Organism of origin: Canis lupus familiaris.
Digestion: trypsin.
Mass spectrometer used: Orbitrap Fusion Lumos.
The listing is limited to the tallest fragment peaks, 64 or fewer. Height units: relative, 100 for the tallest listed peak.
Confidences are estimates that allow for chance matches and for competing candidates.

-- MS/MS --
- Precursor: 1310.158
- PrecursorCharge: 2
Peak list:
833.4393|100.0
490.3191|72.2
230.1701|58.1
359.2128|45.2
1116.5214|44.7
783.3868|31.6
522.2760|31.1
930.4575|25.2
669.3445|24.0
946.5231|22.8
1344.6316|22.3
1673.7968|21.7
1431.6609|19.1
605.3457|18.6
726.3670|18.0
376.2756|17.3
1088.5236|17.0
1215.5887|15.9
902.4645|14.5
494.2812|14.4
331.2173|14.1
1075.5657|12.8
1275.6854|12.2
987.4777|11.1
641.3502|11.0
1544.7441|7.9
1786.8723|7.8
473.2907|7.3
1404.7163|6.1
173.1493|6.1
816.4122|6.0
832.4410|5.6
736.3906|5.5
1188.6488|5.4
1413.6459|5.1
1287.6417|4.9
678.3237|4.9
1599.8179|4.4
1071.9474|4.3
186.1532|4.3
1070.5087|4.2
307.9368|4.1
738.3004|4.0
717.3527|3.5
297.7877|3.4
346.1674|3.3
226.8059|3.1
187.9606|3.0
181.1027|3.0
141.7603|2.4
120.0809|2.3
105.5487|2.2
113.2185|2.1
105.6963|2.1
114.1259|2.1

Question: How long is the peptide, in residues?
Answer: Residues: 19.

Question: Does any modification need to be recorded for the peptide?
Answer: Modified: yes (a TMT 6/10/11-plex tag on the N-terminus and a TMT 6/10/11-plex tag on K19).

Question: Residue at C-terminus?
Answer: Lysine [K].

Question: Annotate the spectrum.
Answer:
376.2756,y(1)
490.3191,y(2)
605.3457,y(3)
736.3906,y(4)
833.4393,y(5)
946.5231,y(6)
1075.5657,y(7)
1188.6488,y(8)
1275.6854,y(9)
1404.7163,y(10)
359.2128,b(1)
522.2760,b(2)
669.3445,b(3)
726.3670,b(4)
783.3868,b(5)
930.4575,b(6)
987.4777,b(7)
1116.5214,b(8)
1215.5887,b(9)
1344.6316,b(10)
1431.6609,b(11)
1544.7441,b(12)
1673.7968,b(13)
1786.8723,b(14)
473.2907,y(2)-NH3
816.4122,y(5)-NH3
1413.6459,b(11)-H2O
331.2173,a(1)
494.2812,a(2)
641.3502,a(3)
902.4645,a(6)
1088.5236,a(8)
120.0809,imm. F
230.1701,tag ion

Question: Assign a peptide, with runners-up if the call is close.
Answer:
1. (+229.16)-EYFGGFGEVESIELPMDNK(+229.16)	very high, 99%

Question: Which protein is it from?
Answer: Heteroous nuclear ribonucleoprotein D like (HNRNPD, A0A8C0Z4S5), residues 251 to 269; it is shared, with other genes numbering 1.

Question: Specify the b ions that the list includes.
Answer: b1, b2, b3, b4, b5, b6, b7, b8, b9, b10, b11, b12, b13 and b14.

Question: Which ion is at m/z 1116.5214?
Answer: m/z 1116.5214, ion b(8), the first 8 residues (EYFGGFGE), charge 1+.

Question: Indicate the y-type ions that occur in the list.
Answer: y1, y2, y3, y4, y5, y6, y7, y8, y9 and y10.